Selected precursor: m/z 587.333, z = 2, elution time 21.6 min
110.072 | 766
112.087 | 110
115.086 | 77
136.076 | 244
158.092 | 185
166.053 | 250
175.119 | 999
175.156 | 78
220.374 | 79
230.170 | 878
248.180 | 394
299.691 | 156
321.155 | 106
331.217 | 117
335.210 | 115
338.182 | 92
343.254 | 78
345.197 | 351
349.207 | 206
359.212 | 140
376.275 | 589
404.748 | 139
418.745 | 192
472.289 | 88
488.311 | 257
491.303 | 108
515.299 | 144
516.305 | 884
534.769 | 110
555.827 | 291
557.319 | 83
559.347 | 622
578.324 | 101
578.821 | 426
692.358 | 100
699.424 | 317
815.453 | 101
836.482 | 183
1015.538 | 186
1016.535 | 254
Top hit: (tmt)-ELNLHYR (95%)
Mods: a TMT 6/10/11-plex tag on the N-terminus
Elemental formula: C50[13C]4H85N14[15N]O14
Monoisotopic mass: 1172.6505 Da
Explained intensity: 47%
Protein match: Serine--tRNA ligase (serS, A0A6P1ZL60)
Observed mass: 1172.651 Da
Assigned peaks:
y1 +R 175.119
y2 +Y 338.182
y6 815.453
b1 +(tmt)-E 359.212
b4 +LNL 699.424
b5 +H 836.482
b5^2+ 418.745
y1-NH3 158.092
y2-NH3 321.155
a1 331.217
prec-H2O^2+ 578.324
prec-NH3^2+ 578.821
Imm-H 110.072
Imm-R-NH3 112.087
Imm-Y 136.076
intact tag 230.170

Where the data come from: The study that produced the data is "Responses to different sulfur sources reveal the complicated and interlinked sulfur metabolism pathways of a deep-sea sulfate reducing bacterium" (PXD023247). Species of origin: Oceanidesulfovibrio marinus. Recorded for this sample: run type: fraction series; strain: CS1; material: cells. Proteins were cut into peptides with trypsin. Spectra from Q Exactive Plus, fragmentation method HCD.